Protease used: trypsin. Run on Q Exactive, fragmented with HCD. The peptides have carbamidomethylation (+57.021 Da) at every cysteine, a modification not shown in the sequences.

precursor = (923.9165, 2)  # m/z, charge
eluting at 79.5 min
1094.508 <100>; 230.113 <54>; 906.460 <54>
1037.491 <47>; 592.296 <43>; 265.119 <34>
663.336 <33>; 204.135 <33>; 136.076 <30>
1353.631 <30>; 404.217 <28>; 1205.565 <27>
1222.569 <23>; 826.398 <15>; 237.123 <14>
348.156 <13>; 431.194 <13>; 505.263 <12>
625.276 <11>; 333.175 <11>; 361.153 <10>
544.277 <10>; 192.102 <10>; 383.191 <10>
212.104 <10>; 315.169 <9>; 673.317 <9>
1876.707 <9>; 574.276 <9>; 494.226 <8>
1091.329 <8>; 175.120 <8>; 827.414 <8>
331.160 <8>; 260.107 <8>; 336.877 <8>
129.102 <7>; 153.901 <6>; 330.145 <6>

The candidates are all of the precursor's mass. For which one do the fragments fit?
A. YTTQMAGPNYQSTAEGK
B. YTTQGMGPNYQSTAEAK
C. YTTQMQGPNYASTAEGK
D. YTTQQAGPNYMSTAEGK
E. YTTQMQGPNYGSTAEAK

Answer: C

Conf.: very high, 99%
Fragment ions:
- y2, 204.135
- y3, 333.175
- y4, 404.217
- y5, 505.263
- y6, 592.296
- y7, 663.336
- y8, 826.398
- y10, 1037.491
- y11, 1094.508
- y12, 1222.569
- y13, 1353.631
- b2, 265.119
- b4, 494.226
- b5, 625.276
- y1-H2O, 129.102
- y3-H2O, 315.169
- y6-H2O, 574.276
- y12-NH3, 1205.565
- b3-H2O, 348.156
- a2, 237.123
- PN internal, 212.104
- TQ internal, 230.113
- QM internal, 260.107
- TTQ internal, 331.160
- TQM internal, 361.153
- Imm-Y, 136.076